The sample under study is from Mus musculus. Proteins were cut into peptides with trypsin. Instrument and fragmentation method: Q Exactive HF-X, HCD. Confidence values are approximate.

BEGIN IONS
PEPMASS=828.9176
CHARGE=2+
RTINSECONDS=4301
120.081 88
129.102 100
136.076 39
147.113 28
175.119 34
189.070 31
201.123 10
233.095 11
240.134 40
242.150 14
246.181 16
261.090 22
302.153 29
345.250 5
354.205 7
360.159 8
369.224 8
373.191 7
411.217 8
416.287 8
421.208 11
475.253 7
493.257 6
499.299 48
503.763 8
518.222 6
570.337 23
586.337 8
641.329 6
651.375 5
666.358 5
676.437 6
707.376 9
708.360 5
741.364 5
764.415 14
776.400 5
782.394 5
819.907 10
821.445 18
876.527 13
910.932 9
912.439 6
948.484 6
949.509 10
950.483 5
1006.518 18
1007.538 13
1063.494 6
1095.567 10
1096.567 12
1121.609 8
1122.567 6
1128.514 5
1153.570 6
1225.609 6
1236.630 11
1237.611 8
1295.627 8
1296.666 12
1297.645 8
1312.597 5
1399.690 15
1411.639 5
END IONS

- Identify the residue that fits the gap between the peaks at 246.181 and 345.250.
  The separation is 99.069, consistent with valine (V) at residue mass 99.068.

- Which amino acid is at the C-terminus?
  Lysine (K)

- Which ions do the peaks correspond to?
  147.11 (y1); 246.18 (y2); 345.25 (y3); 416.29 (y4); 676.44 (y6); 876.53 (y8); 1121.61 (y10); 1236.63 (y11); 1399.69 (y12); 421.21 (b3); 1312.60 (b11); 129.10 (y1-H2O); 240.13 (b2-H2O); 518.22 (b4-H2O); 819.91 (parent-H2O++); 120.08 (immonium F); 136.08 (immonium Y)

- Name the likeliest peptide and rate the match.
  EKYDNMAELFAVVK
Probability correct: 99%
Other possibilities: nothing close

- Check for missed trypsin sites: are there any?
  Cleavage did not occur after K2; the total is 1.

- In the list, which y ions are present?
  y1, y2, y3, y4, y6, y8, y10, y11 and y12.

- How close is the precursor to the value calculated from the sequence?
  The calculated m/z comes out at 828.9187, for an error of -1.4 ppm.

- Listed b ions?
  b3 and b11.